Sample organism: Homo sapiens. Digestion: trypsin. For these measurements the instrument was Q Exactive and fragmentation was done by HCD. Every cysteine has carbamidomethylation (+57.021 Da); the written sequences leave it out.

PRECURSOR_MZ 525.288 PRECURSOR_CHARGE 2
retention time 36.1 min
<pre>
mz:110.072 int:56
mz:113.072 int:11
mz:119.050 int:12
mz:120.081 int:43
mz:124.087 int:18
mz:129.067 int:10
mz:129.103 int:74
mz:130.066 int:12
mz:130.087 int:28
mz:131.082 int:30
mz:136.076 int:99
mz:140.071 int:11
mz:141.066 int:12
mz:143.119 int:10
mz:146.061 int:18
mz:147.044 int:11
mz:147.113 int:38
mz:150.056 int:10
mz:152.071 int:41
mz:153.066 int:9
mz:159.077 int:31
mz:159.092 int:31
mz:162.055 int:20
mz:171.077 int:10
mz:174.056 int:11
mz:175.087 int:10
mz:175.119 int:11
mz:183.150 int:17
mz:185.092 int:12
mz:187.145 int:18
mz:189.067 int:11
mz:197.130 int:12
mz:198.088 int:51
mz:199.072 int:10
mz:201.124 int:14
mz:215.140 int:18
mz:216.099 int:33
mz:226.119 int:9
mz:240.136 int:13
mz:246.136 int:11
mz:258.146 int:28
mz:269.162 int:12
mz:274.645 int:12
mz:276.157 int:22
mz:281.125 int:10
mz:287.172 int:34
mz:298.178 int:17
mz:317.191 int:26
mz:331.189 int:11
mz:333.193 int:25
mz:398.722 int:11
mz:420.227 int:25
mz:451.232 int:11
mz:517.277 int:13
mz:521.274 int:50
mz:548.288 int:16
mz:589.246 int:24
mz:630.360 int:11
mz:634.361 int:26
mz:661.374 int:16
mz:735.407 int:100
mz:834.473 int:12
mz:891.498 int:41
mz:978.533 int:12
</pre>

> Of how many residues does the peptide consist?
Residue count: 10.

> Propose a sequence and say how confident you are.
ASGVTITSWK (0.99)

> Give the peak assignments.
735.407: y6; 129.103: y1-H2O; 198.088: b3-H2O; 521.274: y4; 891.498: y8; 147.113: y1; 216.099: b3; 159.092: Imm-W; 159.077: b2; 131.082: a2; 258.146: internal GVT; 130.087: y1-NH3; 634.361: y5; 333.193: y2; 420.227: y3; 240.136: internal GVT-H2O; 141.066: b2-H2O; 978.533: y9; 834.473: y7

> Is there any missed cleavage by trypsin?
Zero missed sites.

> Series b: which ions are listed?
b2 and b3.